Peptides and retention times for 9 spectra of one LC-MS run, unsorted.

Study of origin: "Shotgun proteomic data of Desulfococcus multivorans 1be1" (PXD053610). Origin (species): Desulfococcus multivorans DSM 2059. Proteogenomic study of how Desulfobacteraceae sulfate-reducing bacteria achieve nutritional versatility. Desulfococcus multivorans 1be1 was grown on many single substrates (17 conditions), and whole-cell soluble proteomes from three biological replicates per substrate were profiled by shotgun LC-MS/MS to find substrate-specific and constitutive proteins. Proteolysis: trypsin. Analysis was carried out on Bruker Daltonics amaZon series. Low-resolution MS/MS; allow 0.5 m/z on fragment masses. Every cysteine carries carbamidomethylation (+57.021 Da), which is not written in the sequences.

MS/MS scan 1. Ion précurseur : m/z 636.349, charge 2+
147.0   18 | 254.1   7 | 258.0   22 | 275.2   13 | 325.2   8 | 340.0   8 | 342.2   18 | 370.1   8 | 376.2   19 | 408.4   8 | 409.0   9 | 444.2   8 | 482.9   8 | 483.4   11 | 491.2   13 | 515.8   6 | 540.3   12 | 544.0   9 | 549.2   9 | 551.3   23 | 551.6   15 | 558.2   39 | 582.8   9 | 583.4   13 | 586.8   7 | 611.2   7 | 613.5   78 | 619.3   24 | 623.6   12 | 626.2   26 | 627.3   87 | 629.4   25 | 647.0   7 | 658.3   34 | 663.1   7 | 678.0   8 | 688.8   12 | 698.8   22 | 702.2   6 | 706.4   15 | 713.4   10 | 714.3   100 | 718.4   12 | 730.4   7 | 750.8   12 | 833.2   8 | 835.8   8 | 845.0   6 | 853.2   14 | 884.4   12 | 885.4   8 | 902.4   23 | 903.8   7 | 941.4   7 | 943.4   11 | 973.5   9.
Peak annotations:
147.0	y1
275.2	y2
613.5	y6
714.3	y7
902.4	y9
973.5	y10
515.8	y11++
551.3	y12++
586.8	y13++
558.2	b7
884.4	b11
258.0	y2-NH3
342.2	a5
627.3	parent-H2O++
Interpretation: VAAGAGMTPAGIQK
Estimated probability: 0.99
Could also be: none in contention
Eluted at 52.3 min

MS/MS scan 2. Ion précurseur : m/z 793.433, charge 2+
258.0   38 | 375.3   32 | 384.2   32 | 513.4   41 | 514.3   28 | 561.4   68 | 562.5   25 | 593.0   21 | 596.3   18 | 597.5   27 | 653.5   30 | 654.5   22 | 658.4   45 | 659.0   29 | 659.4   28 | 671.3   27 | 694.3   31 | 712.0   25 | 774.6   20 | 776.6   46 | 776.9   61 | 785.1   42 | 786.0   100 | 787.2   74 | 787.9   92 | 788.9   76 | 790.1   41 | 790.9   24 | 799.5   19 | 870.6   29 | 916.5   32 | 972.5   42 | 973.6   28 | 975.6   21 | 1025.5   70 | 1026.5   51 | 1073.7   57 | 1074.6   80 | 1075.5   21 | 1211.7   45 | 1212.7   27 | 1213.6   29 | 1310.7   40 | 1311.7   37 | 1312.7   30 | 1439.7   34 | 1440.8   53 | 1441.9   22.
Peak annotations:
375.3	y3
561.4	y5
972.5	y9
1073.7	y10
658.4	y12++
694.3	y13++
384.2	b4
513.4	b5
671.3	b7
799.5	b8
1025.5	b10
1211.7	b12
1310.7	b13
1439.7	b14
593.0	y11-H2O++
596.3	b6-H2O
597.5	b6-NH3 or b12-H2O++
562.5	y5 isotope
973.6	y9 isotope
1026.5	b10 isotope
1212.7	b12 isotope
1311.7	b13 isotope
Interpretation: AQALETGKPESVVEK
Estimated probability: 0.99
Could also be: none in contention
Eluted at 43.1 min

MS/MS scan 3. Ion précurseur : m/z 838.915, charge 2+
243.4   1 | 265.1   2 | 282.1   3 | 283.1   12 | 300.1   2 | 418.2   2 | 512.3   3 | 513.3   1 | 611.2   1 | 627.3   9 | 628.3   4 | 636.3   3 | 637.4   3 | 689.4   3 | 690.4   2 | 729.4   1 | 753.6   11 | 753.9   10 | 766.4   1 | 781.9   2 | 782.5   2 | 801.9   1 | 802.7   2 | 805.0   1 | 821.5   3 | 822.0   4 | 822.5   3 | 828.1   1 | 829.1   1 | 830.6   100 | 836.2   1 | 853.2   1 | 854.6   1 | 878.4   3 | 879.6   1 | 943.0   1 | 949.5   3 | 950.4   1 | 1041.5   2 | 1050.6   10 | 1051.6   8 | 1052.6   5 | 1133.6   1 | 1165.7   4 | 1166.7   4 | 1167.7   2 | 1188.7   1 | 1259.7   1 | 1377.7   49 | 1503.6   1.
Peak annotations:
636.3	y6
878.4	y8
949.5	y9
1050.6	y10
1165.7	y11
1377.7	y13
689.4	y13++
753.6	y14++
512.3	b5
627.3	b6
1041.5	b10
282.1	b3-H2O
283.1	b3-NH3
513.3	b5 isotope
628.3	b6 isotope
879.6	y8 isotope
950.4	y9 isotope
1051.6	y10 isotope
Interpretation: NGKPDDTALEFATAAR
Estimated probability: 0.99
Could also be: none in contention
Eluted at 75.8 min

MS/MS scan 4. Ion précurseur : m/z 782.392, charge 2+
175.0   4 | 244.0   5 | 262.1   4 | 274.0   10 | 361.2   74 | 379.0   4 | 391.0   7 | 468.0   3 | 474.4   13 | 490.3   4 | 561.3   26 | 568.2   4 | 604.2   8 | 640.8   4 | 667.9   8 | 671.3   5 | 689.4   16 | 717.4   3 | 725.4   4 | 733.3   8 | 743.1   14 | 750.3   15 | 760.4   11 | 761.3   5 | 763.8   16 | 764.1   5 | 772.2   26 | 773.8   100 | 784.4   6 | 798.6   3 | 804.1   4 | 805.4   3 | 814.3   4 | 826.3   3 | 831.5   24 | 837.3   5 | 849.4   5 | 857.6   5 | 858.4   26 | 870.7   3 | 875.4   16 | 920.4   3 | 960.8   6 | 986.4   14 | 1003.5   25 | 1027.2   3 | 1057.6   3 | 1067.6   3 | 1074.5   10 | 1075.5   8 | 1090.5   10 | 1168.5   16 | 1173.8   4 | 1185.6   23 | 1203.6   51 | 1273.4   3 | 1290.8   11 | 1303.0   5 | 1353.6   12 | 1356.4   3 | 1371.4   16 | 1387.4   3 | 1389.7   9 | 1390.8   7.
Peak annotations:
274.0	y2
361.2	y3
474.4	y4
561.3	y5
689.4	y6
760.4	y7
831.5	y8
1074.5	y10
725.4	y13++
262.1	b2
490.3	b4
604.2	b5
733.3	b6
875.4	b8
1003.5	b9
1090.5	b10
1203.6	b11
1389.7	b13
1057.6	y10-NH3
244.0	b2-H2O
858.4	b8-NH3
986.4	b9-NH3
1185.6	b11-H2O
761.3	y7 isotope
1075.5	y10 isotope
1390.8	b13 isotope
Interpretation: NFEVNEAAQSISVR
Estimated probability: 0.99
Could also be: none in contention
Eluted at 91.4 min

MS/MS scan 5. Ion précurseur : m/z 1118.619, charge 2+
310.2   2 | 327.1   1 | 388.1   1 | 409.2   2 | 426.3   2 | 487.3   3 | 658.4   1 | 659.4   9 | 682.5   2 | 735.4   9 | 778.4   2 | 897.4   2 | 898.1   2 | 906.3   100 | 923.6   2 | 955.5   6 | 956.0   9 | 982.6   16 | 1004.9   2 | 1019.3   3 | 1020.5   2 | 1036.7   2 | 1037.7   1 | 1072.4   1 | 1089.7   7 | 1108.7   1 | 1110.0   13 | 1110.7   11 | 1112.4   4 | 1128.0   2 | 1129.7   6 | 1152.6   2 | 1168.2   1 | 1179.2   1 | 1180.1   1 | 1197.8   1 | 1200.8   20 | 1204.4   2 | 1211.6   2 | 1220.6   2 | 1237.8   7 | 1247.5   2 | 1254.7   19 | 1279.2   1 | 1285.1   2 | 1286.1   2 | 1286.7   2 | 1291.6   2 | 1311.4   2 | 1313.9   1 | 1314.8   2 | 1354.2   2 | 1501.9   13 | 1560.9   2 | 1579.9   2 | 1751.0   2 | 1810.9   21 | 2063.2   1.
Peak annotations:
487.3	y4
659.4	y6
982.6	y9
1129.7	y10
1200.8	y11
1501.9	y14
1810.9	y17
906.3	y17++
955.5	y18++
426.3	b4
735.4	b7
923.6	b9
1036.7	b10
1254.7	b12
310.2	b3-NH3
1089.7	b11-H2O
1237.8	b12-NH3
1110.0	parent-H2O++
1037.7	b10 isotope
Interpretation: QVVVPPDGMIAFPLIGDVNVR
Estimated probability: 0.99
Could also be: none in contention
Eluted at 189.0 min

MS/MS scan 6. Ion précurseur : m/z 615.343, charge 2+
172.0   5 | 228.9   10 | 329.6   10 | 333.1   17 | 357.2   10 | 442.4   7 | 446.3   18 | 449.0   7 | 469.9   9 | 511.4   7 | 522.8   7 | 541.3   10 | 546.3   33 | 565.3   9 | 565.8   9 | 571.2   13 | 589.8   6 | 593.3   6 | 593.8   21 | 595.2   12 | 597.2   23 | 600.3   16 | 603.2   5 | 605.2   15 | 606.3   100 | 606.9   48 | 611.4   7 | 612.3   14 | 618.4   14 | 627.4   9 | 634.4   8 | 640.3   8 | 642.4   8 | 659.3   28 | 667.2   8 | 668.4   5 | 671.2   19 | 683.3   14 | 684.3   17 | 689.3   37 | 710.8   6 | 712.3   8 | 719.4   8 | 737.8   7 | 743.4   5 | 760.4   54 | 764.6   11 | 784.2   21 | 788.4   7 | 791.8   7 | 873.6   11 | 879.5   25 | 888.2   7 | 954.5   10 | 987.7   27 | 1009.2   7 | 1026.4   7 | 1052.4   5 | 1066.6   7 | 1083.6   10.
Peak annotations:
546.3	y5
659.3	y6
760.4	y7
873.6	y8
357.2	b3
571.2	b5
684.3	b6
1026.4	b9
1083.6	b10
642.4	y6-NH3
743.4	y7-NH3
1066.6	b10-NH3
442.4	a4
606.3	parent-H2O++
Interpretation: LENITINDLGK
Estimated probability: 0.99
Could also be: none in contention
Eluted at 90.6 min

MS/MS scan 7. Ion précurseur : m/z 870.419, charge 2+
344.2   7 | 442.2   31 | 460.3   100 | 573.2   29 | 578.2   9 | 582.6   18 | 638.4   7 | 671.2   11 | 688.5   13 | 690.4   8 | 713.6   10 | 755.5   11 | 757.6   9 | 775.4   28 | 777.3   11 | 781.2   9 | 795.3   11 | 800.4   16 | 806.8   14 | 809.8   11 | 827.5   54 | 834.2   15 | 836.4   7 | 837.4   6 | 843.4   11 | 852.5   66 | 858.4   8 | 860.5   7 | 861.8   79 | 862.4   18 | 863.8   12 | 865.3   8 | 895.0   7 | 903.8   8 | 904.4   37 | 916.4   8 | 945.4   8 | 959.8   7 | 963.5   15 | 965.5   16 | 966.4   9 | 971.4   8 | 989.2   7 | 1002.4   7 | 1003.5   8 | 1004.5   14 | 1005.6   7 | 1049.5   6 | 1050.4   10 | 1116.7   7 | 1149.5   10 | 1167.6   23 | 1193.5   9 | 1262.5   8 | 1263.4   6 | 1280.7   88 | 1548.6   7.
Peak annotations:
460.3	y4
573.2	y5
688.5	y6
775.4	y7
904.4	y8
1003.5	y9
1116.7	y10
836.4	b7
965.5	b8
1167.6	b10
1280.7	b11
442.2	y4-H2O
1149.5	b10-H2O
1262.5	b11-H2O
861.8	parent-H2O++
862.4	parent-NH3++
966.4	b8 isotope
1263.4	b11-H2O isotope
Interpretation: YETMVIVESDLPSEK
Estimated probability: 0.99
Could also be: none in contention
Eluted at 114.8 min

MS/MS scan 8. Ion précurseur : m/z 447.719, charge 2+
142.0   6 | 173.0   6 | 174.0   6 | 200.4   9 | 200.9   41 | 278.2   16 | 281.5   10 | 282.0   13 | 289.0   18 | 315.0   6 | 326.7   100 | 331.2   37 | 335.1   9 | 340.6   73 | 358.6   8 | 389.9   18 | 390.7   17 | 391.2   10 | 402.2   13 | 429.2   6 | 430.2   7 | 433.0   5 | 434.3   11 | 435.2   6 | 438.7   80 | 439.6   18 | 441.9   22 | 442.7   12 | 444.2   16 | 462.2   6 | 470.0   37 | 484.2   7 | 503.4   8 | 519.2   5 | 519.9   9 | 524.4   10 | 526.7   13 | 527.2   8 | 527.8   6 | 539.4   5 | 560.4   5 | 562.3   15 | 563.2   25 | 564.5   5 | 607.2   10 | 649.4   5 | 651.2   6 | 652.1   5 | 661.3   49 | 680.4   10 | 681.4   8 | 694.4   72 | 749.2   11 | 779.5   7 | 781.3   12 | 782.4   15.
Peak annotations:
278.2	y2
335.1	y3
434.3	y4
563.2	y5
694.4	y6
781.3	y7
391.2	y7++
560.4	b5
438.7	parent-H2O++
Interpretation: LSMEVGMK
Estimated probability: 0.99
Could also be: none in contention
Eluted at 59.1 min

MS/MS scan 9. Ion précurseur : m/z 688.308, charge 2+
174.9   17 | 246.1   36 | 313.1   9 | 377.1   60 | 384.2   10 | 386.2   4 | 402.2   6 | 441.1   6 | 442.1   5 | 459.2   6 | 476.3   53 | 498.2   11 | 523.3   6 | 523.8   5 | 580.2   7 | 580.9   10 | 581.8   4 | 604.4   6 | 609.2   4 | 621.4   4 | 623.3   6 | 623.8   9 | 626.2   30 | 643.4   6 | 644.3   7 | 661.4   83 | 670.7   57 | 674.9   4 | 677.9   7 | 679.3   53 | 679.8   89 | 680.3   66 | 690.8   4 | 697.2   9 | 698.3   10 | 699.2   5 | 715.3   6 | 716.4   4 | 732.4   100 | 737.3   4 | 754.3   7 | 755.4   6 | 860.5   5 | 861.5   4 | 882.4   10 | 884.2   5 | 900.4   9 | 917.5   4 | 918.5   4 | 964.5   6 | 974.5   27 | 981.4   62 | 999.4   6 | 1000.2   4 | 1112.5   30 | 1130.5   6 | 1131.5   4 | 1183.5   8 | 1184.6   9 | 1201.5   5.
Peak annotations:
174.9	y1
246.1	y2
377.1	y3
476.3	y4
604.4	y5
661.4	y6
732.4	y7
860.5	y8
917.5	y9
974.5	y10
523.3	y11++
580.2	y12++
623.8	y13++
402.2	b4
900.4	b10
999.4	b11
1130.5	b12
1201.5	b13
643.4	y6-H2O
313.1	b3-H2O
384.2	b4-H2O
441.1	b5-H2O
498.2	b6-H2O
626.2	b7-H2O
697.2	b8-H2O
698.3	b8-NH3
754.3	b9-H2O
882.4	b10-H2O
981.4	b11-H2O
1112.5	b12-H2O
1183.5	b13-H2O
1184.6	b13-NH3
679.8	parent-H2O++
680.3	parent-NH3++
699.2	b8-NH3 isotope
1000.2	b11 isotope
1131.5	b12 isotope
Interpretation: ESNAGGQAGQVMAR
Estimated probability: 0.99
Could also be: none in contention
Eluted at 35.5 min